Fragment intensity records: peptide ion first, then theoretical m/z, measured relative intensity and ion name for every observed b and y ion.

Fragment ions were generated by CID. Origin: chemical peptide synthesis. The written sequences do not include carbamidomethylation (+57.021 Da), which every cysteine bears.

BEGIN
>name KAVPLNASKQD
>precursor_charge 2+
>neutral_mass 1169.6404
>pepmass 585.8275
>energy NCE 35
m/z	I (%)	label
200.139	2.0	b2
262.103	8.0	y2
299.208	21.0	b3
390.198	4.0	y3
396.261	2.0	b4
436.727	3.0	y8(2+)
477.230	7.0	y4
486.261	7.0	y9(2+)
509.345	5.0	b5
519.309	31.0	b10(2+)
548.267	5.0	y5
623.388	2.0	b6
662.310	7.0	y6
694.425	7.0	b7
775.394	1.0	y7
781.457	6.0	b8
872.447	100.0	y8
909.552	39.0	b9
971.516	10.0	y9
1042.553	13.0	y10
END

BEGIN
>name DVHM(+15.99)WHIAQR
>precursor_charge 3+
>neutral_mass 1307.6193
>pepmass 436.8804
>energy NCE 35
m/z	I (%)	label
175.119	11.1	y1
187.611	40.0	y3(2+)
215.103	11.1	b2
244.153	8.9	y4(2+)
303.178	6.7	y2
312.682	11.1	y5(2+)
343.142	2.2	b5(2+)
352.162	17.8	b3
374.215	51.1	y3
405.722	17.8	y6(2+)
411.671	46.7	b6(2+)
468.213	15.6	b7(2+)
479.240	44.5	y7(2+)
487.299	48.9	y4
499.197	11.1	b4
503.732	11.1	b8(2+)
547.769	100.0	y8(2+)
567.761	4.4	b9(2+)
624.358	4.4	y5
685.276	4.4	b5
810.437	4.4	y6
822.335	4.4	b6
END

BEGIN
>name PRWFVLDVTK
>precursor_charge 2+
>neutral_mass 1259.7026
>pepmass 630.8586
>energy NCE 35
m/z	I (%)	label
248.160	17.0	y2
254.161	7.0	b2
343.692	2.0	b5(2+)
347.229	34.0	y3
400.234	2.0	b6(2+)
411.242	1.0	y7(2+)
440.240	2.0	b3
457.748	23.0	b7(2+)
462.256	11.0	y4
504.282	1.0	y8(2+)
507.282	7.0	b8(2+)
557.806	11.0	b9(2+)
575.340	12.0	y5
582.332	3.0	y9(2+)
587.309	12.0	b4
674.408	5.0	y6
686.377	16.0	b5
799.461	21.0	b6
821.477	6.0	y7
914.488	100.0	b7
1007.556	15.0	y8
1013.557	48.0	b8
1114.604	20.0	b9
END

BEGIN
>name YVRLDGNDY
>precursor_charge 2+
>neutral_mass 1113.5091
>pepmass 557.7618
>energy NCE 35
m/z	I (%)	label
182.081	17.0	y1
263.139	14.0	b2
297.108	20.0	y2
409.711	4.0	b7(2+)
411.151	3.0	y3
419.240	20.0	b3
426.696	4.0	y7(2+)
467.225	100.0	b8(2+)
468.173	37.0	y4
476.230	2.0	y8(2+)
532.324	17.0	b4
583.199	5.0	y5
647.351	29.0	b5
696.284	14.0	y6
704.373	7.0	b6
818.416	39.0	b7
852.385	47.0	y7
933.442	79.0	b8
951.453	4.0	y8
END

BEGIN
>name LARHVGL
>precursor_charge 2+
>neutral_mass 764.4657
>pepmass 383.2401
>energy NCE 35
m/z	I (%)	label
132.102	9.0	y1
185.128	5.0	b2
189.123	33.0	y2
239.648	5.0	b4(2+)
288.192	21.0	y3
289.182	51.0	b5(2+)
291.180	5.0	y5(2+)
317.693	100.0	b6(2+)
326.698	65.0	y6(2+)
341.230	9.0	b3
425.251	5.0	y4
478.288	82.0	b4
577.357	54.0	b5
581.352	19.0	y5
634.378	12.0	b6
652.389	16.0	y6
END

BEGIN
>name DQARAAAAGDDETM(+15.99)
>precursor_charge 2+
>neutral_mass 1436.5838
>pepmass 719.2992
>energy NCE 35
m/z	I (%)	label
244.093	3.0	b2
267.101	18.0	y2
315.130	2.0	b3
378.193	2.0	b8(2+)
396.144	4.0	y3
471.231	11.0	b4
511.170	6.0	y4
521.731	2.0	b11(2+)
542.268	12.0	b5
597.756	12.0	y12(2+)
613.305	62.0	b6
626.197	13.0	y5
636.776	11.0	b13(2+)
661.786	12.0	y13(2+)
683.219	53.0	y6
684.342	100.0	b7
754.256	57.0	y7
755.379	90.0	b8
812.401	19.0	b9
825.293	40.0	y8
896.330	10.0	y9
927.428	17.0	b10
967.367	6.0	y10
1042.455	6.0	b11
1123.468	4.0	y11
1171.497	20.0	b12
1194.505	12.0	y12
1272.545	30.0	b13
END

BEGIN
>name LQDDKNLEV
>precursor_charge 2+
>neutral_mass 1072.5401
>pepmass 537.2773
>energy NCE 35
m/z	I (%)	label
242.150	16.0	b2
247.129	3.0	y2
357.177	6.0	b3
357.674	1.0	b6(2+)
359.193	2.0	y6(2+)
360.213	1.0	y3
414.217	6.0	b7(2+)
472.204	8.0	b4
478.738	100.0	b8(2+)
480.735	6.0	y8(2+)
600.299	3.0	b5
602.351	2.0	y5
714.342	3.0	b6
717.378	5.0	y6
827.426	25.0	b7
832.405	43.0	y7
956.468	15.0	b8
END

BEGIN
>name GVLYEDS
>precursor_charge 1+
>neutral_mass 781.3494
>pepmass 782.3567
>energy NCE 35
m/z	I (%)	label
270.181	9.0	b3
350.119	7.0	y3
433.245	23.0	b4
513.183	41.0	y4
562.287	64.0	b5
626.267	33.0	y5
677.314	100.0	b6
END